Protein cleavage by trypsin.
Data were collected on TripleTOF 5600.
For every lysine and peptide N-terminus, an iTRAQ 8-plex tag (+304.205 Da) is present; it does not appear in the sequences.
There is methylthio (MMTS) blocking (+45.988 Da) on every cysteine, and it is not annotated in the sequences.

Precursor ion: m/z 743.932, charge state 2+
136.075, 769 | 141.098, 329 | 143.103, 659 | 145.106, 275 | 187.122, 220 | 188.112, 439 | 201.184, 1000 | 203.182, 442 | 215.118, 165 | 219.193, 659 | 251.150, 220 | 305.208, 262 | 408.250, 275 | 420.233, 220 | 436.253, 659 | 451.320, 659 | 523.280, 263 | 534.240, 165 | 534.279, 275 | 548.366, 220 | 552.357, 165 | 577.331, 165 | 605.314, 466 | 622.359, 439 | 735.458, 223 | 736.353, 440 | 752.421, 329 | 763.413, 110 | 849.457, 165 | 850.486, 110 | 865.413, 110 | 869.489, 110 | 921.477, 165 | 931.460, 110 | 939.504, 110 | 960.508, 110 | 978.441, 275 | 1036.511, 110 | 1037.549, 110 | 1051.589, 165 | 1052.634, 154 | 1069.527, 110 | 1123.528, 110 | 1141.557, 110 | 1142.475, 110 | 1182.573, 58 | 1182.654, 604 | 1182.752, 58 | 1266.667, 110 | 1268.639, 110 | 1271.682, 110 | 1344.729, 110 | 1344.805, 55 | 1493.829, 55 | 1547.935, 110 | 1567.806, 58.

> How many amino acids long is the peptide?
It has 7 residues.

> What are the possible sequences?
MSVIWDK
Confidence: high

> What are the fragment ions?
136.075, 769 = n/a | 141.098, 329 = n/a | 143.103, 659 = n/a | 145.106, 275 = n/a | 187.122, 220 = n/a | 188.112, 439 = n/a | 201.184, 1000 = n/a | 203.182, 442 = n/a | 215.118, 165 = n/a | 219.193, 659 = n/a | 251.150, 220 = n/a | 305.208, 262 = n/a | 408.250, 275 = n/a | 420.233, 220 = n/a | 436.253, 659 = b1 | 451.320, 659 = y1 | 523.280, 263 = b2 | 534.240, 165 = n/a | 534.279, 275 = n/a | 548.366, 220 = n/a | 552.357, 165 = n/a | 577.331, 165 = n/a | 605.314, 466 = n/a | 622.359, 439 = b3 | 735.458, 223 = n/a | 736.353, 440 = n/a | 752.421, 329 = y3 | 763.413, 110 = n/a | 849.457, 165 = n/a | 850.486, 110 = n/a | 865.413, 110 = n/a | 869.489, 110 = n/a | 921.477, 165 = n/a | 931.460, 110 = n/a | 939.504, 110 = n/a | 960.508, 110 = n/a | 978.441, 275 = n/a | 1036.511, 110 = n/a | 1037.549, 110 = n/a | 1051.589, 165 = y6 | 1052.634, 154 = n/a | 1069.527, 110 = n/a | 1123.528, 110 = n/a | 1141.557, 110 = n/a | 1142.475, 110 = n/a | 1182.573, 58 = n/a | 1182.654, 604 = n/a | 1182.752, 58 = n/a | 1266.667, 110 = n/a | 1268.639, 110 = n/a | 1271.682, 110 = n/a | 1344.729, 110 = n/a | 1344.805, 55 = n/a | 1493.829, 55 = n/a | 1547.935, 110 = n/a | 1567.806, 58 = n/a.

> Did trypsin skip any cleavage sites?
There are none.